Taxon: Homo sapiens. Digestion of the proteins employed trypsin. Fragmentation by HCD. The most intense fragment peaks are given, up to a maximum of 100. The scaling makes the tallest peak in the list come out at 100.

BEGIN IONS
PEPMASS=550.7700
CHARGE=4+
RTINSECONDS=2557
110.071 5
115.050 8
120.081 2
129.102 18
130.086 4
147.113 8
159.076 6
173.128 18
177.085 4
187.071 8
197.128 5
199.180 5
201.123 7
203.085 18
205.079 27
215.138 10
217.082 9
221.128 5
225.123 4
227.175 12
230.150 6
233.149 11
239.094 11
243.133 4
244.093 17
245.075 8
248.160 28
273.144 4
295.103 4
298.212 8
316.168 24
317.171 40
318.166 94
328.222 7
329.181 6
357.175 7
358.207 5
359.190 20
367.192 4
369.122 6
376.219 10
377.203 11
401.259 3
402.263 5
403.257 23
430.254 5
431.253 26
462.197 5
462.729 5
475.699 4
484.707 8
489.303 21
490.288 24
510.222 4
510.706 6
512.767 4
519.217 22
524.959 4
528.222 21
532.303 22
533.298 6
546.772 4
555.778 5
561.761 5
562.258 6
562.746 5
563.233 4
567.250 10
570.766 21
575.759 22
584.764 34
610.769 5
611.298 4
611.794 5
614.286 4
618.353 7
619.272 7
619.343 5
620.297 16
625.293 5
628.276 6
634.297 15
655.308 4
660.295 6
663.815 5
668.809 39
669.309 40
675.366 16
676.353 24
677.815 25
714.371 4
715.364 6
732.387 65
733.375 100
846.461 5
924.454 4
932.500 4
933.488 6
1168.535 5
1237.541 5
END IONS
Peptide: DEKQENHSSLVSLGGEIQ[Deamidated]TK
Conf.: 65%
Competing matches: DEKQENHSSLVSLGGEIQTK as its M+1 isotope 25%
Protein's organism: Homo sapiens
Fragment ions (best match):
110.07 → immonium H
129.10 → y1-H2O+
130.09 → y1-NH3+
147.11 → y1+
217.08 → a2+
230.15 → y2-H2O+
244.09 → int. GGE
245.08 → b2+
248.16 → y2+
357.18 → int. LGGE
359.19 → y3-H2O+
367.19 → y7++
377.20 → y3+
475.70 → b8-H2O++
484.71 → b8++
490.29 → y4+
519.22 → b9-H2O++
528.22 → b9++
575.76 → b10-H2O++
584.76 → b10++
625.29 → b11-H2O++
634.30 → b11++
668.81 → b12-H2O++
669.31 → b12-NH3++
676.35 → y6+
677.82 → b12++
715.36 → y7-H2O+
733.38 → y7+
846.46 → y8+
933.49 → y9+
1168.54 → b10+